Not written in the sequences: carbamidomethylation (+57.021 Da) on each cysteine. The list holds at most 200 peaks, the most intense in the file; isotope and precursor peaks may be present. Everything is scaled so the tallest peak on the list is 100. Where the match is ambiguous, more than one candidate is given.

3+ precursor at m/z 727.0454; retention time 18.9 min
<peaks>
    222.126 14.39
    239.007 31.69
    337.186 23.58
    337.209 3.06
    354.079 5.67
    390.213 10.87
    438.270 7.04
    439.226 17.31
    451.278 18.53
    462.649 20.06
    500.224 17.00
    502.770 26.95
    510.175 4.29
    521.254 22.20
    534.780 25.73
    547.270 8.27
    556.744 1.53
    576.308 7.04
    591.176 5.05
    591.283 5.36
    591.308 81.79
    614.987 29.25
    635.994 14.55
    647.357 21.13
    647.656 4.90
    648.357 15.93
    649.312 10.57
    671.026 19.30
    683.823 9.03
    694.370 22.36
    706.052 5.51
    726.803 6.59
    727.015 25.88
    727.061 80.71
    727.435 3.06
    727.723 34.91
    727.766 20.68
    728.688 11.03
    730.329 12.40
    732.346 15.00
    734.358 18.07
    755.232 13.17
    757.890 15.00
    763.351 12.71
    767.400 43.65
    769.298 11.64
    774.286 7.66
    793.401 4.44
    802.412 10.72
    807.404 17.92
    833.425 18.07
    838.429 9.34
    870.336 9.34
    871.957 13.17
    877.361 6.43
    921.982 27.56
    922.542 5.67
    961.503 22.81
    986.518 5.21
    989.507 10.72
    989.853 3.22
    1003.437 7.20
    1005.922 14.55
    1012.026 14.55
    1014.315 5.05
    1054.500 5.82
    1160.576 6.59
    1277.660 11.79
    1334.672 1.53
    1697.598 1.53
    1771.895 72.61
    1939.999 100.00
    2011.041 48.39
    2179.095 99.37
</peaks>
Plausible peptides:
* APAPAPAAPTGPSSPTPGPRPER, 90%
PTMs: none
Chemical formula: C95H151N29O30
Calculated monoisotopic mass: 2178.1182 Da
Error: -1.7 ppm
Bond coverage: 8 of 22
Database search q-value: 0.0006
From protein: dihydrolipoyllysine-residue succinyltransferase (CHLRE_07g343700v5, A8ITS8)
Species: Chlamydomonas reinhardtii
Peak assignments: [(1940.00, "y20"), (1771.90, "y18"), (2011.04, "y21"), (921.98, "y19++"), (337.19, "b4"), (961.50, "y20-H2O++"), (694.37, "y6-NH3"), (647.36, "b8"), (648.36, "b8 iso1"), (757.89, "y15-H2O++"), (222.13, "b3-H2O"), (1277.66, "y12"), (390.21, "b5-H2O"), (802.41, "y16++"), (989.51, "y9-NH3"), (576.31, "b7"), (793.40, "y16-H2O++"), (1334.67, "y13")]

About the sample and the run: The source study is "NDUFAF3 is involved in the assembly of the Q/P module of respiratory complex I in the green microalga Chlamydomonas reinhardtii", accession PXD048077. The origin of the sample is Chlamydomonas reinhardtii. Sample conditions: material: purified mitochondria; extract: immunoprecipitation eluate. The proteins underwent trypsin digestion. Acquired on Q Exactive.